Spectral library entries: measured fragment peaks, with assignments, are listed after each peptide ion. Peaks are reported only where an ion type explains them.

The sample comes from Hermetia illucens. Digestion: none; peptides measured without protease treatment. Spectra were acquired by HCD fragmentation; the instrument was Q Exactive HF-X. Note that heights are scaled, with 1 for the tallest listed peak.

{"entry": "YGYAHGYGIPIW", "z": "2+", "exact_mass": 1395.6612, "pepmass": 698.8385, "ions": {"110.0718": [0.33, "imm(H)"],"136.0759": [0.67, "imm(Y)"],"159.0913": [0.34, "imm(W)"],"205.0973": [0.77, "y1"],"221.0893": [0.10, "b2"],"268.1662": [0.06, "internal-GIP"],"318.1818": [0.27, "y2"],"415.1746": [0.11, "internal-HGYG"],"415.2353": [0.44, "y3"],"564.2564": [0.17, "a5"],"592.2545": [0.27, "b5"],"621.2792": [0.06, "a6"],"649.2744": [0.26, "b6"],"812.3455": [0.15, "b7"],"841.3618": [0.08, "a8"],"869.3593": [0.77, "b8"],"954.4462": [0.55, "a9"],"964.4250": [0.08, "b9-H2O"],"982.4429": [1.00, "b9"],"1192.5801": [0.10, "b11"]}}
Confidence: secure

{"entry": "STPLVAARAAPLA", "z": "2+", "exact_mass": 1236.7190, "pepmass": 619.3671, "ions": {"86.0971": [1.00, "imm(L/I)"],"189.0891": [0.07, "b2"],"268.1291": [0.07, "b3-H2O"],"300.1915": [0.30, "y3"],"669.4009": [0.15, "y7"],"740.4428": [0.54, "y8"],"839.5112": [0.46, "y9"],"910.5431": [0.10, "a10"],"938.5436": [0.13, "b10"],"952.5910": [0.16, "y10"],"1049.6490": [0.13, "y11"]}}
Confidence: secure

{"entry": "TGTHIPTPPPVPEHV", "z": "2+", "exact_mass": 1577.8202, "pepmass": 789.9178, "ions": {"110.0717": [0.51, "imm(H)"],"159.0773": [0.05, "b2"],"211.1437": [0.06, "internal-IP"],"223.1561": [0.11, "internal-HI-CO"],"239.1140": [0.05, "internal-TH"],"251.1507": [0.11, "internal-HI"],"255.1457": [0.33, "y2"],"364.1617": [0.09, "internal-PEH"],"369.1861": [0.18, "a4"],"379.1726": [0.18, "b4-H2O"],"384.1873": [0.05, "y3"],"391.2350": [0.26, "internal-PPPV"],"397.1829": [1.00, "b4"],"463.2288": [0.07, "y4-H2O"],"481.2422": [0.63, "y4"],"482.2737": [0.66, "a5"],"492.2599": [0.11, "b5-H2O"],"510.2672": [0.88, "b5"],"589.3383": [0.08, "internal-PTPPPV"],"617.3250": [0.08, "internal-PPPVPE"],"677.3625": [0.10, "y6"],"690.3616": [0.06, "b7-H2O"],"708.3655": [0.10, "b7"],"774.4107": [0.24, "y7"],"871.4680": [0.95, "y8"],"972.5126": [0.07, "y9"],"1051.5553": [0.12, "y10-H2O"],"1069.5682": [0.46, "y10"],"1098.6041": [0.07, "b11"],"1182.6442": [0.07, "y11"]}}
Confidence: secure